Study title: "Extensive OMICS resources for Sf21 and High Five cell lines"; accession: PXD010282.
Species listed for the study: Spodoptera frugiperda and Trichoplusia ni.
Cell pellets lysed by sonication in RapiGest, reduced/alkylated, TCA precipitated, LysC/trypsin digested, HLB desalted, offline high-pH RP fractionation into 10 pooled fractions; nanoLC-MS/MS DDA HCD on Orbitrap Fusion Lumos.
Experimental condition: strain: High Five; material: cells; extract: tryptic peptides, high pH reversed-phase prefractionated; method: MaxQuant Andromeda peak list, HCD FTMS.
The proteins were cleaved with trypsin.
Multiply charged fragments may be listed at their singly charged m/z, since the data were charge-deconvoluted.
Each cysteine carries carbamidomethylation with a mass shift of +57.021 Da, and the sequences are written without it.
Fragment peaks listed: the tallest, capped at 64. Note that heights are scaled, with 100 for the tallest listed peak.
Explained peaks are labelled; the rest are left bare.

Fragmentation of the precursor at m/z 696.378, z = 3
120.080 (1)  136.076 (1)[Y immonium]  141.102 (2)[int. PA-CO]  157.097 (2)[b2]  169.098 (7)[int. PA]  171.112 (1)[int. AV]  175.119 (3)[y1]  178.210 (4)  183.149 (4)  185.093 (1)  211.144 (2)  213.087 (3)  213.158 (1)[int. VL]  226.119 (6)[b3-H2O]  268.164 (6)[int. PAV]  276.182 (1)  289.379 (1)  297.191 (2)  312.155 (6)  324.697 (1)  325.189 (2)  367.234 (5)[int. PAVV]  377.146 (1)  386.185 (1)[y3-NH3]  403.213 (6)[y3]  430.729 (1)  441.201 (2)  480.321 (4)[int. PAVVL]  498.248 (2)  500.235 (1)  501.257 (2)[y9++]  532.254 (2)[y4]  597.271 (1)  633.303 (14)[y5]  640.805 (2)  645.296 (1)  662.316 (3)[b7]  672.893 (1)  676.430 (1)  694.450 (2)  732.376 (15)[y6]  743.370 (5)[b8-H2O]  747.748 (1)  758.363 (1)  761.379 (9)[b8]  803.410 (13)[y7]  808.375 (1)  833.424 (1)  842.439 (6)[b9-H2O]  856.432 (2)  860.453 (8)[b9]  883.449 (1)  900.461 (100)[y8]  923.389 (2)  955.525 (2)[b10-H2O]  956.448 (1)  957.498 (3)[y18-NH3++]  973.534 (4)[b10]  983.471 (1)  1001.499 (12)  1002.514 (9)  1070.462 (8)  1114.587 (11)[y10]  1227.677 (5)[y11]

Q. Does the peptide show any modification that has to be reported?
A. No, there is none to report.

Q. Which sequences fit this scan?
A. VGSSYPAVVLITPAVTEPMR
Estimated probability: 99%
Alternative assignments: nothing close